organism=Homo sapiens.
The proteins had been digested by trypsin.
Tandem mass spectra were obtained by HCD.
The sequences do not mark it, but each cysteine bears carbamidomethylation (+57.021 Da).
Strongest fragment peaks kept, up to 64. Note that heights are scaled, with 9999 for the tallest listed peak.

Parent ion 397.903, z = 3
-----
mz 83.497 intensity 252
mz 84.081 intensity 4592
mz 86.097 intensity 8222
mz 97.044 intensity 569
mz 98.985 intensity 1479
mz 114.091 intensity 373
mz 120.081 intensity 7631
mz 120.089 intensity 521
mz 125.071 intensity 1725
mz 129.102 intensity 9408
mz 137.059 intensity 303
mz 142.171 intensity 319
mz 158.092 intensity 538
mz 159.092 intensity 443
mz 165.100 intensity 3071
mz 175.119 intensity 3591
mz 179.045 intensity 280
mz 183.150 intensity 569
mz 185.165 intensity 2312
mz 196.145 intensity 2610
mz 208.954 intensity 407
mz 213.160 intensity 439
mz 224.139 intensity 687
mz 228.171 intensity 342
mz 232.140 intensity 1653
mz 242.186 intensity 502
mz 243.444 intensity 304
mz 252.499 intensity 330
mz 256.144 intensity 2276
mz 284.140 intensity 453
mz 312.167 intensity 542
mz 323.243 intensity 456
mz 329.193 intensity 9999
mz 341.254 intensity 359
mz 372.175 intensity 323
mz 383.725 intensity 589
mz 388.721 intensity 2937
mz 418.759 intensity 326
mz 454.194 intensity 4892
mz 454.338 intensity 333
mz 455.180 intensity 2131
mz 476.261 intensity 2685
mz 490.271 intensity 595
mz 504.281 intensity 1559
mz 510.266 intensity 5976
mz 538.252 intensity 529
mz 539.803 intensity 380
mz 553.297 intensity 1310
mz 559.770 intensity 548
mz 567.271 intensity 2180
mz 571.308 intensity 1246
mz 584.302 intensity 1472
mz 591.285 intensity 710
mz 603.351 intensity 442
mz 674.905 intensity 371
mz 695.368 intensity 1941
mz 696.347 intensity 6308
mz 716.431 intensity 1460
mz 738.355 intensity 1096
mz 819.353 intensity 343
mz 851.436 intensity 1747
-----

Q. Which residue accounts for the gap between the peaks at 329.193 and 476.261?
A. Gap: 147.068 | Match: phenylalanine (F) | Residue mass: 147.068

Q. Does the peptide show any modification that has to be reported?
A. No, none to report.

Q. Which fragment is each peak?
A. 84.081: immonium K-NH3 | 86.097: immonium L/I | 120.081: immonium F | 158.092: y1-NH3 | 165.100: y3++ | 175.119: y1 | 185.165: a2 | 213.160: b2 | 228.171: int. VK | 232.140: y2 | 242.186: int. KL | 312.167: y3-NH3 | 323.243: b3-H2O | 329.193: y3 | 341.254: b3 | 454.338: b4 | 476.261: y4 | 490.271: y8++ | 504.281: int. KLFD | 539.803: y9++ | 591.285: y5 | 716.431: b6 | 738.355: y6 | 851.436: y7

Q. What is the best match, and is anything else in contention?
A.
- LVKLFDFPGR, secure, 99%

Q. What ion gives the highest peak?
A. The peak at m/z 329.193 is the ion y3, which here means the last 3 residues (PGR), charge 1+.

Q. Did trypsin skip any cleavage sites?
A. 1, C-terminal to K3.

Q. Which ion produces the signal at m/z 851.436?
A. Identity of m/z 851.436: y7 - the last 7 residues (LFDFPGR), charge 1+.

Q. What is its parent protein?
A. Protein RCC2 (RCC2, Q9P258), residues 375 to 384.